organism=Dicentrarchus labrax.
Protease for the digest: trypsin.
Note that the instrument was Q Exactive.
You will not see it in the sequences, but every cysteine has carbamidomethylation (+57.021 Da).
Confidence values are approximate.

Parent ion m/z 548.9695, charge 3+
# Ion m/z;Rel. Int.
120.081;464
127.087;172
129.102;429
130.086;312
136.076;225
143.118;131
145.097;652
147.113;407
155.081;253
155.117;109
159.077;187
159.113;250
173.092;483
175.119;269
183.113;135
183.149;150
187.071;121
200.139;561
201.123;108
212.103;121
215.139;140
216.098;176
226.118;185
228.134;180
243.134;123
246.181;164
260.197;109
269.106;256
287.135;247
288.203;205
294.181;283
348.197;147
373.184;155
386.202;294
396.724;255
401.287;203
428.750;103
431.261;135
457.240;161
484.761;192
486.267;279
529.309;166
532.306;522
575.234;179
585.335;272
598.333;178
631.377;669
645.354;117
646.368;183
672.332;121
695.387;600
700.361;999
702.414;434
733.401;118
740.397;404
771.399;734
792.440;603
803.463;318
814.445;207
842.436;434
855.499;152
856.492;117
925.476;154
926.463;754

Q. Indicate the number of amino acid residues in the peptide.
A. 16 residues long.

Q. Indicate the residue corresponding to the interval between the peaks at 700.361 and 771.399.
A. The residue mass of alanine (A) is 71.037, which matches the gap of 71.038.

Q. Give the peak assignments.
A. 147.113 y1 +K, 246.181 y2 +V, 159.113 y3++ +A, 431.261 y4 +N, 532.306 y5 +T, 631.377 y6 +V, 702.414 y7 +A, 803.463 y8 +T, 373.184 b3 +TRD, 486.267 b4 +L, 585.335 b5 +V, 700.361 b6 +D, 771.399 b7 +A, 386.202 b7++, 842.436 b8 +A, 129.102 y1-H2O, 130.086 y1-NH3, 856.492 y9-H2O, 428.750 y9-H2O++, 925.476 b9-H2O, 926.463 b9-NH3, 814.445 a8, 145.097 AT-CO internal, 155.081 AT-H2O internal, 159.077 DA-CO internal, 173.092 AT internal, 183.113 VT-H2O internal, 187.071 DA internal, 201.123 VT internal, 216.098 TN internal, 287.135 TNA internal

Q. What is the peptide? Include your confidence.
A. TRDLVDAATAVTNAVK
Estimated probability: 99%

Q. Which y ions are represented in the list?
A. y1, y2, y3, y4, y5, y6, y7 and y8.

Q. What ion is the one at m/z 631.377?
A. The peak at m/z 631.377 is assigned to y6, which represents the last 6 residues (VTNAVK), charge 1+.

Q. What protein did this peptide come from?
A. trans-L-3-hydroxyproline dehydratase (LOC127368129, A0A8C4F3H9), residues 199 to 214.